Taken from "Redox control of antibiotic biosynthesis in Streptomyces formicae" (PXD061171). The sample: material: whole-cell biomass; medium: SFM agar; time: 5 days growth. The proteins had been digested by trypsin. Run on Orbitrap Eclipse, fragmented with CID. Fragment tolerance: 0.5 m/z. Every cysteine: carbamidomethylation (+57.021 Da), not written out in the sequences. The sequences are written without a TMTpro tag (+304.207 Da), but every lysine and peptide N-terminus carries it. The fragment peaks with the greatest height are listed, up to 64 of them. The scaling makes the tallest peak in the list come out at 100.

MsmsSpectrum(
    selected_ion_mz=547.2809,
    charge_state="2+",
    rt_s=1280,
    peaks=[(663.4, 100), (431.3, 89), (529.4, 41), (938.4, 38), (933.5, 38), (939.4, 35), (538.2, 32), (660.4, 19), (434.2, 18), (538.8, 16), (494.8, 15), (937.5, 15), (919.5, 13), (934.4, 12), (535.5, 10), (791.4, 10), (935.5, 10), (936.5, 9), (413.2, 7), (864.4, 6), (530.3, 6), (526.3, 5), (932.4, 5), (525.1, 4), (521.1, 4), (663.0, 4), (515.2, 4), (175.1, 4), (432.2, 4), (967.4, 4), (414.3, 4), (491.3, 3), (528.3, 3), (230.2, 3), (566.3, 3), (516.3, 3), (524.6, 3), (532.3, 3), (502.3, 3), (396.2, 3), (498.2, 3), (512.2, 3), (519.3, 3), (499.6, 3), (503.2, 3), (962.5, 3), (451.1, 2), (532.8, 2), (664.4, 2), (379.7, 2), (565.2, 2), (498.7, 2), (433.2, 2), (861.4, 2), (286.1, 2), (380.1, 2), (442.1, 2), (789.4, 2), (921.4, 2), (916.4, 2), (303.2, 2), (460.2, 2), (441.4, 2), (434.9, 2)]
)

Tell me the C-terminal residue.
The residue is arginine (R).

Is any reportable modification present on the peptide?
The answer is no.

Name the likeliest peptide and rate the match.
{"EGGDQQR": "very high, 99%"}

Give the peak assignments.
ion	m/z
b4	663.4
y3	431.3
parent-18^2+	538.2
y6	660.4
b1	434.2
b6	919.5
b5	791.4
y3-18	413.2
y1	175.1
y3 13C	432.2
b2	491.3
y4-18	528.3
b4 13C	664.4
y2	303.2

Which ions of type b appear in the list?
b1, b2, b4, b5 and b6.

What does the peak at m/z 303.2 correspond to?
m/z 303.2: y2, the last 2 residues (QR), charge 1+.

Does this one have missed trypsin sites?
Count: 0.